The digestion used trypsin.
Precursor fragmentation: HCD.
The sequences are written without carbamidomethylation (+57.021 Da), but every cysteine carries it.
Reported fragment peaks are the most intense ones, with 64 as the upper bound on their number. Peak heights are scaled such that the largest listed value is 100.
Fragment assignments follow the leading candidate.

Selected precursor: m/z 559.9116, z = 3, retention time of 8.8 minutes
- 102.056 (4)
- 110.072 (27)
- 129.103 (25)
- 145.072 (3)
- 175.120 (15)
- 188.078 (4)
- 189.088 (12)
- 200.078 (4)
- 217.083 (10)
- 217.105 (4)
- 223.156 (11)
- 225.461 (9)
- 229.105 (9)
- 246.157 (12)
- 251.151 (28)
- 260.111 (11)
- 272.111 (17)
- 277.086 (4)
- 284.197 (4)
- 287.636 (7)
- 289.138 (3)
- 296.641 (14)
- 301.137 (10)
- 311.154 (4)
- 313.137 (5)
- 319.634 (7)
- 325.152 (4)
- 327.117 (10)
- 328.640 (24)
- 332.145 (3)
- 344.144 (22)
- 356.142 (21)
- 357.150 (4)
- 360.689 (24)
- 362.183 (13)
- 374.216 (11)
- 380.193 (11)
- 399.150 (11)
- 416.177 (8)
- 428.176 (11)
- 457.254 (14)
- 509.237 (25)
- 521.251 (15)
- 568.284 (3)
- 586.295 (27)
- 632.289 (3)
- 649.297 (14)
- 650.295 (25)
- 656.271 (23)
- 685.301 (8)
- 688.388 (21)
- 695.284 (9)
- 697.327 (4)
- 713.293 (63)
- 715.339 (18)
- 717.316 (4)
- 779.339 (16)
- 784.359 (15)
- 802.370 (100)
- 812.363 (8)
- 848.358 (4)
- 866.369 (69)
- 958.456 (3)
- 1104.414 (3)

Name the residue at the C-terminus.
R (arginine).

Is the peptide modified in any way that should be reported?
Yes; oxidation on M5 and oxidation on M11.

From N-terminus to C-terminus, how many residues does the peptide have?
Residue count: 14.

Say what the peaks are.
| m/z | ion |
|---|---|
| 175.120 | y1+ |
| 246.157 | y2+ |
| 374.216 | y3+ |
| 521.251 | y4+ |
| 650.295 | y5+ |
| 779.339 | y6+ |
| 866.369 | y7+ |
| 251.151 | b2+ |
| 380.193 | b3+ |
| 509.237 | b4+ |
| 656.271 | b5+ |
| 328.640 | b5++ |
| 713.293 | b6+ |
| 357.150 | b6++ |
| 812.363 | b7+ |
| 457.254 | y4-CH4SO+ |
| 586.295 | y5-CH4SO+ |
| 632.289 | y5-H2O+ |
| 715.339 | y6-CH4SO+ |
| 802.370 | y7-CH4SO+ |
| 848.358 | y7-H2O+ |
| 958.456 | y9-CH4SO+ |
| 362.183 | b3-H2O+ |
| 319.634 | b5-H2O++ |
| 649.297 | b6-CH4SO+ |
| 695.284 | b6-H2O+ |
| 223.156 | a2+ |
| 685.301 | a6+ |
| 189.088 | internal-SE-CO |
| 217.083 | internal-SE |
| 277.086 | internal-EM[+15.9949] |
| 102.056 | immonium E |
| 110.072 | immonium H |

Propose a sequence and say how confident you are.
HLEEM[+15.9949]GVSEEM[+15.9949]QAR
ID confidence: very high
Also possible: nothing close

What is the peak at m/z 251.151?
Ion b2+ is the peak at m/z 251.151: the first 2 residues (HL), charge 1+.

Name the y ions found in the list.
y1, y2, y3, y4, y5, y6 and y7.

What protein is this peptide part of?
Prostacyclin synthase (Ptgis, O35074), residues 263 to 276.